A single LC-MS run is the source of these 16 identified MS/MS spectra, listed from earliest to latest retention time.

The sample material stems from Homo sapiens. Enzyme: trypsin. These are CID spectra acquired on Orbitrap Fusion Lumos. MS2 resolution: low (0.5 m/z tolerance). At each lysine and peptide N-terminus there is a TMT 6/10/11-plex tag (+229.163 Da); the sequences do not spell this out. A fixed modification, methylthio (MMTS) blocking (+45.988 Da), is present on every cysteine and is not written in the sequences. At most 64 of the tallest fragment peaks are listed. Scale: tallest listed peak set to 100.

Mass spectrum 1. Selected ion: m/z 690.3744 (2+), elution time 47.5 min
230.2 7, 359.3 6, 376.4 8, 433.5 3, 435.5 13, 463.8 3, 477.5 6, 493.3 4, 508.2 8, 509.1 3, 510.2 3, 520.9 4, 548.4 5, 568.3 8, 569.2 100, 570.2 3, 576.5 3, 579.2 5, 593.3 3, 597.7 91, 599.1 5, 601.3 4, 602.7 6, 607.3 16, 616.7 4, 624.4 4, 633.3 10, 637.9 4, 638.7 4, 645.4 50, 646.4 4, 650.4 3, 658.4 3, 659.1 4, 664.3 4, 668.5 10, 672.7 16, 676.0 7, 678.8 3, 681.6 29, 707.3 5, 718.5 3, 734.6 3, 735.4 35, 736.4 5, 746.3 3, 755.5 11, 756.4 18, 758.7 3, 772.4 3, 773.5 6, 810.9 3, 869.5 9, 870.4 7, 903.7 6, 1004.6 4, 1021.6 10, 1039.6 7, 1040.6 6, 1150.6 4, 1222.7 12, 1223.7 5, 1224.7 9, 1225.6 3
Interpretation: ECVQPATK 99%
Error: -0.9 ppm | Protein match: Sarcoplasmic/endoplasmic reticulum calcium ATPase 2 (ATP2A2, P16615) | Location: 996-1003
Marked peaks: y4+ = 645.4, b4+ = 735.4, parent-H2O++ = 681.6, y5-NH3+ = 756.4, b3+ = 607.3, y5-H2O+ = 755.5, y7+ = 1021.6, y1+ = 376.4, b2+ = 508.2, y2+ = 477.5, y5+ = 773.5, a3+ = 579.2, y3+ = 548.4, b4+ isotope = 736.4, y4+ isotope = 646.4, b2+ isotope = 509.1

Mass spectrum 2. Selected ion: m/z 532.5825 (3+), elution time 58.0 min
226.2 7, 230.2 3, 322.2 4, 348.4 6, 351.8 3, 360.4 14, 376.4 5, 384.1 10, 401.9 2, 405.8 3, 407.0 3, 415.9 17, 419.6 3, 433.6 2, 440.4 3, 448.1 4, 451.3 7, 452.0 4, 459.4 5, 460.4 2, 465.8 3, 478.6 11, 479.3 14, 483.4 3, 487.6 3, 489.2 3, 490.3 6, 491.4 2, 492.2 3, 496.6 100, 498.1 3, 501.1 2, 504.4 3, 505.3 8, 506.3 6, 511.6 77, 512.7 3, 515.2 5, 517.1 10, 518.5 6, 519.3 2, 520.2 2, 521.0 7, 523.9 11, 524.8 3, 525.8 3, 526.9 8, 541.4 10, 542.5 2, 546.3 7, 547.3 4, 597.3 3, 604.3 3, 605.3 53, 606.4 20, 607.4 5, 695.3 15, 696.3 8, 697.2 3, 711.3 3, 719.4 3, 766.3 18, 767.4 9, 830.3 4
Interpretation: LM[+15.9949]DPQACSHFR 99%
Error: -0.0 ppm | Protein match: Chymase (CMA1, P23946) | Location: 169-179
Marked peaks: y8++ = 496.6, b3+ = 605.3, b3+ isotope = 606.4, y6+ = 766.3, b5++ = 415.9, y5+ = 695.3, y6++ = 384.1, y6+ isotope = 767.4, parent-H2O+++ = 526.9, y5+ isotope = 696.3, y4+ = 546.3, b2+ = 490.3, b5+ = 830.3, y2+ = 322.2, b2+ isotope = 491.4

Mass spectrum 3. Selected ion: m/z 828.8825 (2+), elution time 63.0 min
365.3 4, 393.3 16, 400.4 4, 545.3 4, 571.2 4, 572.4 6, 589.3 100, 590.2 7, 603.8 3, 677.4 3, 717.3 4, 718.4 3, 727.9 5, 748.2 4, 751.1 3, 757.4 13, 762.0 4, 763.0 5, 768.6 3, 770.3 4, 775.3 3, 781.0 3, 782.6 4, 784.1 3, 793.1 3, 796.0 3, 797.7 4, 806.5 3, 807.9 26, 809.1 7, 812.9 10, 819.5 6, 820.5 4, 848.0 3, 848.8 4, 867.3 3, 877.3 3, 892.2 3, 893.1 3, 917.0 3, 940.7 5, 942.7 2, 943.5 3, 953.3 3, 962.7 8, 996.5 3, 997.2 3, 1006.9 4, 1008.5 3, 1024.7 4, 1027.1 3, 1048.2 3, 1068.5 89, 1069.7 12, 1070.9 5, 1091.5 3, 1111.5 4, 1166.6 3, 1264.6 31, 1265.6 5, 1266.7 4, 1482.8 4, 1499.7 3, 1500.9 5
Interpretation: YPLNCSDPTSER 98%
Error: +1.1 ppm | Protein match: Tyrosine-protein phosphatase non-receptor type 6 (PTPN6, P29350) | Location: 98-109
Marked peaks: y5+ = 589.3, b7+ = 1068.5, y11+ = 1264.6, b1+ = 393.3, b7+ isotope = 1069.7, y5+ isotope = 590.2, y5-NH3+ = 572.4, y11+ isotope = 1265.6, a1+ = 365.3, b4+ = 717.3, b11+ = 1482.8

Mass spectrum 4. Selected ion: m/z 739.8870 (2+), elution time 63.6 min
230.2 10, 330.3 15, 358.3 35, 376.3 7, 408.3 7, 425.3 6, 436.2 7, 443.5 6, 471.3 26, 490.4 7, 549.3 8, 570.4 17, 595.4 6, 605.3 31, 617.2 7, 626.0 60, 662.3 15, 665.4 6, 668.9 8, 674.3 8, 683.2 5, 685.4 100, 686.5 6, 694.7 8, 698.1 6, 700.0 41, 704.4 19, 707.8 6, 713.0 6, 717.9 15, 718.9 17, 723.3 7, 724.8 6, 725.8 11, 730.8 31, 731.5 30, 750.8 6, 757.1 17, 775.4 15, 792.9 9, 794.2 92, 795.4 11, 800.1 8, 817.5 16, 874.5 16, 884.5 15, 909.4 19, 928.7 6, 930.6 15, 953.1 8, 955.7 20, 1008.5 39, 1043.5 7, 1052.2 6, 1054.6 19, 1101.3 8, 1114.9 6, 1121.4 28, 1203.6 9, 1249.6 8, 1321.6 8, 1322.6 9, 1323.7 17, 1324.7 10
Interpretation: QIVDAQAVCTR 99%
Error: +0.7 ppm | Protein match: Protein PML (PML, P29590) | Location: 121-131
Marked peaks: b4+ = 685.4, y7+ = 794.2, y9+ = 1008.5, b1+ = 358.3, parent-H2O++ = 730.8, y10+ = 1121.4, b2+ = 471.3, b8+ = 1054.6, y8+ = 909.4, b3+ = 570.4, a1+ = 330.3, b6+ = 884.5, y7+ isotope = 795.4, b9+ = 1203.6, y6+ = 723.3, b4+ isotope = 686.5, y3+ = 425.3

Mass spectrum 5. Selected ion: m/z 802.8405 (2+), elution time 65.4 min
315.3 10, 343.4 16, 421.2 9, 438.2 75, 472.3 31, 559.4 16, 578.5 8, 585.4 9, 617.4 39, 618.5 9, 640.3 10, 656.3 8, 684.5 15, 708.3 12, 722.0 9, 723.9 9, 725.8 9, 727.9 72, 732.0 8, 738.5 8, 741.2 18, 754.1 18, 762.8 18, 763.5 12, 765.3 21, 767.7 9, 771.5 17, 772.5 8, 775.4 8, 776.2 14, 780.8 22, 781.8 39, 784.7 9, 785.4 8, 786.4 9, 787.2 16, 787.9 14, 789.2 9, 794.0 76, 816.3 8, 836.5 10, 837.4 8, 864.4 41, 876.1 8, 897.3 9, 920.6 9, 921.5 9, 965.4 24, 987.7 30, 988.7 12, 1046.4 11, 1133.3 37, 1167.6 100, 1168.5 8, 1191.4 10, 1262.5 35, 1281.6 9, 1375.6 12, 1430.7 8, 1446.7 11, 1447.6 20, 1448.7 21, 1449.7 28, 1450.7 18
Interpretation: LESCGVTSDNCR 99%
Error: -0.1 ppm | Protein match: Ribonuclease inhibitor (RNH1, P13489) | Location: 206-217
Marked peaks: b9+ = 1167.6, parent-H2O++ = 794.0, y3+ = 438.2, b6+ = 864.4, y10+ = 1133.3, y11+ = 1262.5, b2+ = 472.3, b7+ = 965.4, b5+ = 765.3, y6+ = 741.2, b3+ = 559.4, b1+ = 343.4, b4+ = 708.3, y9+ = 1046.4, a1+ = 315.3, y5+ = 640.3, y8+ = 897.3, b10+ = 1281.6, b9+ isotope = 1168.5, b11+ = 1430.7

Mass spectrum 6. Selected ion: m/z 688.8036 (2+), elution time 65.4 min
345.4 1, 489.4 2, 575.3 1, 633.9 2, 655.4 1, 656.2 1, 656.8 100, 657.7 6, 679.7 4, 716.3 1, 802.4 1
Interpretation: DYFM[+15.9949]PCPGR 90%
Error: +0.0 ppm | Protein match: Hemopexin (HPX, P02790) | Location: 226-234
Marked peaks: parent-H2O++ = 679.7, b4+ = 802.4

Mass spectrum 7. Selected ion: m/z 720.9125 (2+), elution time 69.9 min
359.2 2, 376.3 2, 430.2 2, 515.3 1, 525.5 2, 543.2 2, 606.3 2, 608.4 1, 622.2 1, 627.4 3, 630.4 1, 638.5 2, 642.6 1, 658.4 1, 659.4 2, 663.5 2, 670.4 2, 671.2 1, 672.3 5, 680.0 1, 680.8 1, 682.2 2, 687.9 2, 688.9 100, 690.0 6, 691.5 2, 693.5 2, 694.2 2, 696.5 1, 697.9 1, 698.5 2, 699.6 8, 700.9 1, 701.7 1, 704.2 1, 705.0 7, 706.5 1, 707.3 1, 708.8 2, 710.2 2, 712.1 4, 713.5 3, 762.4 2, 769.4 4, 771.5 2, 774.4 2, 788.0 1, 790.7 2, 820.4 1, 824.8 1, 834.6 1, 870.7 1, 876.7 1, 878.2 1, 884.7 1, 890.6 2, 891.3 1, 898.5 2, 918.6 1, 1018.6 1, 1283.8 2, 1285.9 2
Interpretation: EAIEVFM[+15.9949]K 90%
Error: +0.3 ppm
Marked peaks: b4+ = 672.3, parent-H2O++ = 712.1, y4+ = 769.4, y3+ = 670.4, y1+ = 376.3, y3+ isotope = 671.2

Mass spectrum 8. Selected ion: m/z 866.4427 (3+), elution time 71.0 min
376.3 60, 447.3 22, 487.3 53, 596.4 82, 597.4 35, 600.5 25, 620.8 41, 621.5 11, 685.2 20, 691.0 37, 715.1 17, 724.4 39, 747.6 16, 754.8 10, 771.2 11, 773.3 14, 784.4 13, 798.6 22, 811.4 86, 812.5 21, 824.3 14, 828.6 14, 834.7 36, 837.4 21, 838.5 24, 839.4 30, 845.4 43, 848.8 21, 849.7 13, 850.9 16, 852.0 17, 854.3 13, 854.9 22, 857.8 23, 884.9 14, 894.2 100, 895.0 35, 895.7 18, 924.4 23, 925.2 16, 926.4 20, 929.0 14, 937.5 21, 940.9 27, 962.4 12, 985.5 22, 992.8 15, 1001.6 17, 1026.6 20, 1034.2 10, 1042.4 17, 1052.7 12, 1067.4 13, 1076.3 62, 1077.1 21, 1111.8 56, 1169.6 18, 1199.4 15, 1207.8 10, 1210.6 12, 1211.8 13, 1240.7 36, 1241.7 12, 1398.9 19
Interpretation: ASVPTIQDQASAM[+15.9949]QLSQCAK 99%
Error: -0.1 ppm | Protein match: Talin-1 (TLN1, Q9Y490) | Location: 1006-1025
Marked peaks: b15++ = 894.2, y5+ = 811.4, y3+ = 596.4, b18++ = 1076.3, y1+ = 376.3, b19++ = 1111.8, b3+ = 487.3, b10++ = 620.8, y4+ = 724.4, b12-H2O++ = 691.0, b10+ = 1240.7, y3+ isotope = 597.4, y8++ = 600.5, y6+ = 924.4, y2+ = 447.3, b6+ = 798.6, y5+ isotope = 812.5, b14++ = 837.4, b16++ = 937.5, b7+ = 926.4, b12+ = 1398.9, b9+ = 1169.6, b17++ = 1001.6, y11++ = 715.1, y6+ isotope = 925.2, b13++ = 773.3, b15-H2O++ = 884.9, b14-H2O++ = 828.6, b10+ isotope = 1241.7, y7+ = 1052.7

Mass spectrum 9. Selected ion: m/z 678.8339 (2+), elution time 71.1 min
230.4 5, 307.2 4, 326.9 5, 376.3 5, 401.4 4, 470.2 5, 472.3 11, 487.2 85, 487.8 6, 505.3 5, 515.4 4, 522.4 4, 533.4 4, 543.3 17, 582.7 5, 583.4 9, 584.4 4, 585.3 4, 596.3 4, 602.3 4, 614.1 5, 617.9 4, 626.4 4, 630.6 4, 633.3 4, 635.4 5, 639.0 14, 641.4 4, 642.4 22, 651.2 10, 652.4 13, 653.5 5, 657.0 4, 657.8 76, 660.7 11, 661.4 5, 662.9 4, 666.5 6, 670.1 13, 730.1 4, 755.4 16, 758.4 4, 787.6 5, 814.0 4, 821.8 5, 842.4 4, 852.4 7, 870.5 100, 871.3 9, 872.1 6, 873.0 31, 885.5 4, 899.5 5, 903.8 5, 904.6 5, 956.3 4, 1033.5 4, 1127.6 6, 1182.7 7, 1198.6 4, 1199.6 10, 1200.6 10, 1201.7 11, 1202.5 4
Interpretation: GNAAVLDYCR 99%
Error: +0.3 ppm | Protein match: ER membrane protein complex subunit 6 (EMC6, Q9BV81) | Location: 21-30
Marked peaks: b7+ = 870.5, y3+ = 487.2, b5+ = 642.4, b4+ = 543.3, b6+ = 755.4, parent-H2O++ = 670.1, b3+ = 472.3, b7+ isotope = 871.3, b9+ = 1182.7, b7-H2O+ = 852.4, y3-NH3+ = 470.2, y4+ = 602.3, b8+ = 1033.5, b2+ = 401.4, y7+ = 885.5, y2-NH3+ = 307.2, a4+ = 515.4

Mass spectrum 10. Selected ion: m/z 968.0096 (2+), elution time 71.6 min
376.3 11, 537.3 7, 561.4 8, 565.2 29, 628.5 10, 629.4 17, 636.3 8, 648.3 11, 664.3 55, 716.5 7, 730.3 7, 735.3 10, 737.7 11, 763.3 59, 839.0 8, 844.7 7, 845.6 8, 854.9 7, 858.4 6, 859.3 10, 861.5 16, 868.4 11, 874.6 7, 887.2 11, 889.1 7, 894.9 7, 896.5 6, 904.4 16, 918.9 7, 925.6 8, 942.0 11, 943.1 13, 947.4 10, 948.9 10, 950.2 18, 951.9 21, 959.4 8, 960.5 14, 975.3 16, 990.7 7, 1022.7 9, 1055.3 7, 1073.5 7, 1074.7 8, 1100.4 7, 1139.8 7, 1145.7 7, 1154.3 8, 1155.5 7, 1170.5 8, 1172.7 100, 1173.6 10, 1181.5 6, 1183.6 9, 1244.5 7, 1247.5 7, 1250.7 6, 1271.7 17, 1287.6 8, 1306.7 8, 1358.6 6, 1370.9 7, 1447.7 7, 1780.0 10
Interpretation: GCEVVPDVNVSGQK 99%
Error: +2.0 ppm | Protein match: Fermitin family homolog 3 (FERMT3, Q86UX7) | Location: 406-419
Marked peaks: y9+ = 1172.7, b5+ = 763.3, b4+ = 664.3, b3+ = 565.2, y10+ = 1271.7, b7+ = 975.3, y6+ = 861.5, y7+ = 960.5, y1+ = 376.3, y4+ = 648.3, a5+ = 735.3, a7+ = 947.4, y9+ isotope = 1173.6, b9-H2O+ = 1170.5, y3+ = 561.4, b10+ = 1287.6, a3+ = 537.3, y5-NH3+ = 730.3

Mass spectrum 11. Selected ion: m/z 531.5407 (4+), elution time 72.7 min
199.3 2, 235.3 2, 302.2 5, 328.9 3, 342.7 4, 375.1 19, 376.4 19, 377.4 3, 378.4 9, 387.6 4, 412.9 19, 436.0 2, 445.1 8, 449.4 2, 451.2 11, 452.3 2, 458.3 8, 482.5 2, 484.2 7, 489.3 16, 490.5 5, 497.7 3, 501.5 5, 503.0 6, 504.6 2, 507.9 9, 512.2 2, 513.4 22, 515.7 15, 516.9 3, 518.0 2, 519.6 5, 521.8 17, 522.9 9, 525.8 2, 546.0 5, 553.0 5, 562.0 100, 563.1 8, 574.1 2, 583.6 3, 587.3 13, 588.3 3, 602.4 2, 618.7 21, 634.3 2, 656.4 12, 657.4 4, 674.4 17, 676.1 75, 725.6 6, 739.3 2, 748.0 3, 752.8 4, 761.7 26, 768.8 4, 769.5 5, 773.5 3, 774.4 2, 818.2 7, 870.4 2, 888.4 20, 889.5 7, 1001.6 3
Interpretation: EVESVDLPHCHLIK 99%
Error: +0.8 ppm | Protein match: Serum paraoxonase/arylesterase 2 (PON2, Q15165) | Location: 33-46
Marked peaks: y7++ = 562.0, y9++ = 676.1, b11++ = 761.7, y6++ = 513.4, y8++ or b9++ = 618.7, y5+ or b6+ = 888.4, y8+++ = 412.9, y7+++ = 375.1, y1+ = 376.4, b4+ = 674.4, y2+ = 489.3, b3+ = 587.3, b4-H2O+ = 656.4, y9+++ = 451.2, b11+++ = 507.9, b2+ = 458.3, y10++ = 725.6, y2+ isotope = 490.5, b7++ = 501.5, b4-H2O+ isotope = 657.4, y11++ = 768.8, b3+ isotope = 588.3, b5+ = 773.5, y1+ isotope = 377.4, b7+ = 1001.6, y3+ = 602.4, y4+ = 739.3, b5+ isotope = 774.4

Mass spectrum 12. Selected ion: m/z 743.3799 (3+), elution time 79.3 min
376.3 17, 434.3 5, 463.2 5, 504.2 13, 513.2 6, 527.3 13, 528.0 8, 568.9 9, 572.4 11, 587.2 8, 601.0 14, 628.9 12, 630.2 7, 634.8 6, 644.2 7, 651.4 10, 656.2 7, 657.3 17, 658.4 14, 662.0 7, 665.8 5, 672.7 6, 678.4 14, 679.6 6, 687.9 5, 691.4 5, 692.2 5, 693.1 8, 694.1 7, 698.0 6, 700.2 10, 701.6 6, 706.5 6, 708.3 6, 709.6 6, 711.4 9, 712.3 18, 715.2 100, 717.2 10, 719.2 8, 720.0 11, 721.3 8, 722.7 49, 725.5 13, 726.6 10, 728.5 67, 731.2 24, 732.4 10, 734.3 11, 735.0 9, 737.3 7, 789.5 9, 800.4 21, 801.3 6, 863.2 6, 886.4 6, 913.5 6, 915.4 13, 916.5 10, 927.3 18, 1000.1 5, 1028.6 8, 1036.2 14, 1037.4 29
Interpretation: ARPPSEGEFIDCFQK 99%
Error: +0.3 ppm | Protein match: Epidermal growth factor receptor kinase substrate 8-like protein 2 (EPS8L2, Q9H6S3) | Location: 306-320
Marked peaks: b11++ = 715.2, y4+ = 800.4, b14++ = 927.3, b10++ = 657.3, y1+ = 376.3, b9++ = 601.0, y2+ = 504.2, y5+ = 915.4, b8++ = 527.3, y3+ or b4+ = 651.4, y11++ or b12++ = 789.5, y6+ = 1028.6, y4+ isotope = 801.3, y13++ = 886.4, b6++ = 434.3

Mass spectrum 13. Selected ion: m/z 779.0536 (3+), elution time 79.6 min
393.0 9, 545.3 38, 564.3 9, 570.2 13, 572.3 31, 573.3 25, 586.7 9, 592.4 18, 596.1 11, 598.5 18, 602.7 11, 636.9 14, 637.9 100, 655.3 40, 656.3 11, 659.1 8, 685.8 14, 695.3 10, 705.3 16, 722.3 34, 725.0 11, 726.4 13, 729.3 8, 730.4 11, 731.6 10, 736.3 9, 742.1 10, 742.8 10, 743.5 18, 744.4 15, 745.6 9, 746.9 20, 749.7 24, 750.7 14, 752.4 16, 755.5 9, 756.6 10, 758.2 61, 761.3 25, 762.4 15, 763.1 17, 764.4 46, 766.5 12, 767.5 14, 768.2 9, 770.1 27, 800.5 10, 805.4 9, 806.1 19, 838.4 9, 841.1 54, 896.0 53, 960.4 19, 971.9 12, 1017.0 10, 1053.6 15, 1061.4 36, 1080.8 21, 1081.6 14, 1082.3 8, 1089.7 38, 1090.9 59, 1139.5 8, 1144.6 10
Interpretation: YFDACADAVSKDELQR 99%
Error: -0.0 ppm | Protein match: Ceramide transfer protein (CERT1, Q9Y5P4) | Location: 181-196
Marked peaks: y9++ = 637.9, y13++ = 841.1, b12++ = 896.0, b3+ = 655.3, y4+ = 545.3, b7+ = 1061.4, b13++ = 960.4, b4+ = 726.4, y15++ = 971.9, y8++ = 602.7, b3+ isotope = 656.3, b14++ = 1017.0, y10++ = 695.3, y12++ = 805.4, b11++ = 838.4

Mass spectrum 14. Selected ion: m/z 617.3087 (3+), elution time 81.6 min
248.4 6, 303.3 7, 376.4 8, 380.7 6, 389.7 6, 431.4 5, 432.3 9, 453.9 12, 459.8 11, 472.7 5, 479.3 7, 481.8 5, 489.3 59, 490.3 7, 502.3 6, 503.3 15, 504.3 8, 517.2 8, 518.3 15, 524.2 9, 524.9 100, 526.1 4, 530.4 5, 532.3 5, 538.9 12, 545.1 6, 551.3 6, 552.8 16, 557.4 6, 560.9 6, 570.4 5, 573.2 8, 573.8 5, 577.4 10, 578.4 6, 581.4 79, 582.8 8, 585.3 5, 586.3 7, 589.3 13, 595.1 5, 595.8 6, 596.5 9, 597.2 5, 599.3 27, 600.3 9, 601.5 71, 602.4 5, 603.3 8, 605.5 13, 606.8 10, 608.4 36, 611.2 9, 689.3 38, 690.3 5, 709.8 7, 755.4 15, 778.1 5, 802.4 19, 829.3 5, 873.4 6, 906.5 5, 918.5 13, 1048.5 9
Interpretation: QCASLQAAIADAEQR 99%
Error: +1.0 ppm | Protein match: Keratin, type II cytoskeletal 6C (KRT6C, P48668) | Location: 401-415
Marked peaks: b8++ = 524.9, b9++ = 581.4, b7++ = 489.3, y6+ = 689.3, y7+ = 802.4, y4+ = 503.3, b6++ = 453.9, y3+ = 432.3, b8+ = 1048.5, y2+ = 303.3, b12++ = 709.8, a2+ = 479.3, y9++ = 472.7, y6+ isotope = 690.3, b6+ = 906.5

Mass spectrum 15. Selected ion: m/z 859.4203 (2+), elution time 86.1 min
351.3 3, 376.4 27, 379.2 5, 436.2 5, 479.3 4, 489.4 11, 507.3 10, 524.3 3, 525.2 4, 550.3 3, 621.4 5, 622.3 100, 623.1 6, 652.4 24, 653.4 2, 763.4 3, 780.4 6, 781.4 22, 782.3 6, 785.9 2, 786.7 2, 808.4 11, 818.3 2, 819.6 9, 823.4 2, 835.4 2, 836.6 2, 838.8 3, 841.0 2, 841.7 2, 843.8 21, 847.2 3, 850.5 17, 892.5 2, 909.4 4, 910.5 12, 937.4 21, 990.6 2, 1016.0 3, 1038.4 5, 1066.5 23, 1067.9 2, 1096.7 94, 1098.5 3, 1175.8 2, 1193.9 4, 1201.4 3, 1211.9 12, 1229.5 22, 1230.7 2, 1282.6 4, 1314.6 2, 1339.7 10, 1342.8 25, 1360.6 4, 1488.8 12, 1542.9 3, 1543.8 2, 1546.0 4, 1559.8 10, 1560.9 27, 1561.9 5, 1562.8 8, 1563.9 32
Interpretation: CGADWEEYIK 99%
Error: +0.2 ppm | Protein match: Damage-control phosphatase ARMT1 (ARMT1, Q9H993) | Location: 315-324
Marked peaks: b4+ = 622.3, y6+ = 1096.7, y1+ = 376.4, b9+ = 1342.8, y3+ = 652.4, b7+ = 1066.5, y4+ = 781.4, b8+ = 1229.5, b6+ = 937.4, parent-H2O++ = 850.5, y5+ = 910.5, y2+ = 489.4, b5+ = 808.4, y9+ = 1339.7, b3+ = 507.3, y4+ isotope = 782.3, b4+ isotope = 623.1, a5+ = 780.4, b1+ = 379.2, b2+ = 436.2, a7+ = 1038.4, a3+ = 479.3, y8+ = 1282.6, a6+ = 909.4, y4-H2O+ = 763.4, a8+ = 1201.4, a1+ = 351.3, b8+ isotope = 1230.7, y5-H2O+ = 892.5, y3+ isotope = 653.4

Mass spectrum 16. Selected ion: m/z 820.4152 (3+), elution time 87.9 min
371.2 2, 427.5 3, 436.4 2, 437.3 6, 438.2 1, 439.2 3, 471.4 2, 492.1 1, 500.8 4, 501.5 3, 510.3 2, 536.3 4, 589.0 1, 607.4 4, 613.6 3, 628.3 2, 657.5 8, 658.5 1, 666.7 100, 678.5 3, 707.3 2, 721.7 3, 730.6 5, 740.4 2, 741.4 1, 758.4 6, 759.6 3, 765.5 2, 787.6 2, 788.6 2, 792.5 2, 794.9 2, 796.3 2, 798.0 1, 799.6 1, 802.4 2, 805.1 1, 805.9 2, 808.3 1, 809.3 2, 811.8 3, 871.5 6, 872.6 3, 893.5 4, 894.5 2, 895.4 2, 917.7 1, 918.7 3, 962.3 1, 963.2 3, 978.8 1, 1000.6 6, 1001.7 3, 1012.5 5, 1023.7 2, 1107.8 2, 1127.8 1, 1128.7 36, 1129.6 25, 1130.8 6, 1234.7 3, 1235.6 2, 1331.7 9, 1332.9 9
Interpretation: QIWTLEQPPDEAGSAAVCLR 99%
Error: +2.0 ppm | Protein match: Fascin (FSCN1, Q16658) | Location: 44-63
Marked peaks: y13++ = 666.7, b7+ = 1128.7, b7+ isotope = 1129.6, y13+ = 1331.7, b3+ = 657.5, y3+ = 437.3, b6+ = 1000.6, b4+ = 758.4, b5+ = 871.5, y4+ = 536.3, y5+ = 607.4, y9+ = 893.5, y6+ = 678.5, b4+ isotope = 759.6, b5+ isotope = 872.6, b6+ isotope = 1001.7, y12+ = 1234.7, y9+ isotope = 894.5, b2+ = 471.4, y12+ isotope = 1235.6, b3+ isotope = 658.5, y3+ isotope = 438.2